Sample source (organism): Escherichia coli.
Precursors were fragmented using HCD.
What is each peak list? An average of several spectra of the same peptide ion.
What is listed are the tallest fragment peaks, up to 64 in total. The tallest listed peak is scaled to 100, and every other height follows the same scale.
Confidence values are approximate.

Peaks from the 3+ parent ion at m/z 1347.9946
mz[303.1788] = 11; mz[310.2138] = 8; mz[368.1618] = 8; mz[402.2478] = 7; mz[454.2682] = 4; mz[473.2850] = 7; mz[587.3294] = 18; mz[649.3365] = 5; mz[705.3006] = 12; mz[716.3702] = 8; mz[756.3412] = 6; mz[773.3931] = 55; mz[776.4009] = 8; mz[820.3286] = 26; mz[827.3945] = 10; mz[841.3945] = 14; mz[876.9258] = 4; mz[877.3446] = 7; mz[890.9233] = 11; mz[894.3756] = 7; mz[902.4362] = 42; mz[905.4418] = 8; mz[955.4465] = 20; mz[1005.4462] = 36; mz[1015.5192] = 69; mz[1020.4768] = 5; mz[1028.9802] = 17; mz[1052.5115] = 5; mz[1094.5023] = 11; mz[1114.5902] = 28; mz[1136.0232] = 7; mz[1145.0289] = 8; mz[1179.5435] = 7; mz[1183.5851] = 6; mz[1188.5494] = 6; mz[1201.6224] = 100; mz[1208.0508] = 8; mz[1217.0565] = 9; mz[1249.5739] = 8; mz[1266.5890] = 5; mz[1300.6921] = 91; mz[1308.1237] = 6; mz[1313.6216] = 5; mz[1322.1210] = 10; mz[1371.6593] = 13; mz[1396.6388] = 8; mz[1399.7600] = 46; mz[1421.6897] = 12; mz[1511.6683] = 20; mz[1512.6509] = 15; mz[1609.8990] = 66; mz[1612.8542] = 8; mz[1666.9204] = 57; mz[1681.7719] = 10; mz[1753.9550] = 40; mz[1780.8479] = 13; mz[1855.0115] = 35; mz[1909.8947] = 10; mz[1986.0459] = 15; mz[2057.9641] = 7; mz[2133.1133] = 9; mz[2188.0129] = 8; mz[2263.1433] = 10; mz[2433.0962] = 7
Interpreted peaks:
y2 303.18
internal PIV 310.21
b3 368.16
y3 402.25
y4 473.29
y5 587.33
b6 705.30
y6 716.37
b13^2 756.34
y7 773.39
b7 820.33
b15^2 841.39
b8 877.34
b16^2 890.92
y8 902.44
b17^2 955.45
b9 1005.45
y9 1015.52
b18-NH3^2 1020.48
b18^2 1028.98
b19^2 1094.50
y10 1114.59
b20-H2O^2 1136.02
b20^2 1145.03
b21-H2O^2 1179.54
b21^2 1188.55
y11 1201.62
b22-H2O^2 1208.05
b22^2 1217.06
b11 1249.57
y12 1300.69
b24^2 1322.12
b25^2 1371.66
b12 1396.64
y13 1399.76
b13 1511.67
b13 M+1 1512.65
y15 1609.90
y16 1666.92
b15 1681.77
y17 1753.96
b16 1780.85
y18 1855.01
b17 1909.89
y19 1986.05
y20 2133.11
b19 2188.01
b22 2433.10
Possible peptides: {"GFYAEHDGKPFFDGLVEFMTSGPIVVSVLEGENAVQR": 0.99}
Modified residues: none
Share of listed intensity explained: 91%
Cleavages seen: 28 of 36
Protein: Nucleoside diphosphate kinase (ndk, P0A763)
Organism: Escherichia coli
Order not fixed by the main ion series: G1-Y3, A4-H6, P10-F11, G14-L15, P23-I24, Q36-R37